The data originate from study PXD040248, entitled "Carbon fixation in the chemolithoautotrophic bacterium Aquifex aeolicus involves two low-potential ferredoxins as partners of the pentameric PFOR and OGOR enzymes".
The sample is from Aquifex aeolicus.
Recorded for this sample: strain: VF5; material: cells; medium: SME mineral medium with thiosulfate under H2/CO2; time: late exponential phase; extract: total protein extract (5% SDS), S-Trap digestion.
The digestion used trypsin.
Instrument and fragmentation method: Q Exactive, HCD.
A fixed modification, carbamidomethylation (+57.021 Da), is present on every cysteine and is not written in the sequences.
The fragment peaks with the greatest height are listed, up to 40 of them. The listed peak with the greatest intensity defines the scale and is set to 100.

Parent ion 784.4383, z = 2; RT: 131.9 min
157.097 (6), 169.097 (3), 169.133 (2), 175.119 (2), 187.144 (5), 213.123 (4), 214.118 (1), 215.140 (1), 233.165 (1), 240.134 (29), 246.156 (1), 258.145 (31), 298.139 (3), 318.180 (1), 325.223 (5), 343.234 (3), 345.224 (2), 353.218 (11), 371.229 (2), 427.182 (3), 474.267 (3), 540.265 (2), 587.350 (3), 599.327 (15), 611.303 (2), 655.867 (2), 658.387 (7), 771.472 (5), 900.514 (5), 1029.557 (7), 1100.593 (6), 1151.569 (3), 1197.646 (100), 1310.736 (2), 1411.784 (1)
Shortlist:
* GVTIPAEELAIEVAR: 0.99
Modifications: none; Elemental formula: C69H118N18O23; Theoretical neutral mass: 1566.8617 Da; Precursor mass error: +0.2 ppm; Intensity explained: 94%; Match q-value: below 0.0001; From protein: Probable S-adenosylmethionine synthase (mat, O67275); Location: 98-112; Species: Aquifex aeolicus; Observed mass: 1566.862 Da; Stretches of unproven order: G1-V2
Labelled peaks:
b2	157.097
internal-PA	169.097
y1	175.119
internal-TI-CO	187.144
internal-TI	215.140
b3-H2O	240.134
y2	246.156
b3	258.145
internal-PAE	298.139
a4	343.234
y3	345.224
b4-H2O	353.218
b4	371.229
internal-PAEE	427.182
y4	474.267
internal-PAEEL	540.265
y5	587.350
y11++	599.327
internal-PAEELA	611.303
y12++	655.867
y6	658.387
y7	771.472
y8	900.514
y9	1029.557
y10	1100.593
y11	1197.646
y12	1310.736
y13	1411.784